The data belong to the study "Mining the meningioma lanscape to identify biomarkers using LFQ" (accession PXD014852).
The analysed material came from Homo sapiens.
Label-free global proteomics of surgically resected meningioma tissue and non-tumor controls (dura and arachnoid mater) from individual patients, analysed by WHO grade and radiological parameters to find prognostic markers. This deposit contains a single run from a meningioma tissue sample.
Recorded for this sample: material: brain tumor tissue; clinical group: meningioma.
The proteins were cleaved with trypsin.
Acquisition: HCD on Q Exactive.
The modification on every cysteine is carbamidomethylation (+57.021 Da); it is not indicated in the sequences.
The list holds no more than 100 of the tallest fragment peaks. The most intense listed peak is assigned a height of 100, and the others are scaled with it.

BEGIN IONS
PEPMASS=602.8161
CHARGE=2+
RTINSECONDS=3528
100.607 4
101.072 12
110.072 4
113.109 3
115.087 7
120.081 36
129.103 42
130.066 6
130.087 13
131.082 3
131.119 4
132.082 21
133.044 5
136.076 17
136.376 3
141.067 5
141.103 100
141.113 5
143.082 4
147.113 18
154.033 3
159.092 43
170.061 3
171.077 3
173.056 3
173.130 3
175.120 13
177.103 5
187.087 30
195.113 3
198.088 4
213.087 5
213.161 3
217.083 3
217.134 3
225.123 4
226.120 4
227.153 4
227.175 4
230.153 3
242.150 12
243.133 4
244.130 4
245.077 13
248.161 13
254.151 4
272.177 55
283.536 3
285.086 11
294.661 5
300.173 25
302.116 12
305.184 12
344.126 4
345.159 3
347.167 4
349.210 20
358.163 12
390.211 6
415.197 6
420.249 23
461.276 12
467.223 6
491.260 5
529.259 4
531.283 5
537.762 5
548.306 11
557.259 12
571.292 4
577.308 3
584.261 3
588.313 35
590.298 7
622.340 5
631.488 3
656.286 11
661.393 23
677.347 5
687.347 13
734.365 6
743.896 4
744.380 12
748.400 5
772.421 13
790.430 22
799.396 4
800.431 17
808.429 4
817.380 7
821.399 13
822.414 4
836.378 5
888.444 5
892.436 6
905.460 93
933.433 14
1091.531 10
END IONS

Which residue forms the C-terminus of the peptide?
K (lysine).

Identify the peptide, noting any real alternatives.
LWDELQATTK, probability 0.99

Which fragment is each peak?
905.460 y8, 272.177 a2, 159.092 imm. W, 129.103 y1-H2O, 300.173 b2, 420.249 y4, 661.393 y6, 790.430 y7, 349.210 y3, 147.113 y1, 130.087 y1-NH3, 248.161 y2, 772.421 y7-H2O, 358.163 int(DEL), 101.072 imm. Q, 548.306 y5, 1091.531 y9, 415.197 b3, 888.444 y8-NH3, 537.762 y9-NH3²⁺, 531.283 y5-NH3, 230.153 y2-H2O

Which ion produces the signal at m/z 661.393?
m/z 661.393: y6, the last 6 residues (LQATTK), charge 1+.

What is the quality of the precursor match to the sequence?
m/z (calc) = 602.8141; error = +3.4 ppm.